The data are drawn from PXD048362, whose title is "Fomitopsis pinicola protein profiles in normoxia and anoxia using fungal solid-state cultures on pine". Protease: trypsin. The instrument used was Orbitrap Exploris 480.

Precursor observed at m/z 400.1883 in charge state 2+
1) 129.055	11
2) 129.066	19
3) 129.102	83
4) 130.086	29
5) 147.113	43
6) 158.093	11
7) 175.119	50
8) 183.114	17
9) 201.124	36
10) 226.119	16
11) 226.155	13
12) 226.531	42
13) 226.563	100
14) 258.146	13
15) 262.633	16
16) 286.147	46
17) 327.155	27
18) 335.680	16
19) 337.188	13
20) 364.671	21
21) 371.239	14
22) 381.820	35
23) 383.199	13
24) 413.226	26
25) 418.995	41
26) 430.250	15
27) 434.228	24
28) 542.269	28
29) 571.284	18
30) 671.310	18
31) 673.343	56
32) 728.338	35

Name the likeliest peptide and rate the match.
- AGEETHR (99%)

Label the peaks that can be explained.
129.066: b2, 158.093: y1-NH3, 175.119: y1, 262.633: y4-H2O++, 327.155: y5-H2O++, 364.671: y6++, 413.226: y3, 542.269: y4, 671.310: y5, 728.338: y6

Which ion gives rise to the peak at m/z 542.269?
Peak at m/z 542.269, assigned y4: the last 4 residues (ETHR), charge 1+.

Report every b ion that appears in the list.
b2.

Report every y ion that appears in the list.
y1, y3, y4, y5 and y6.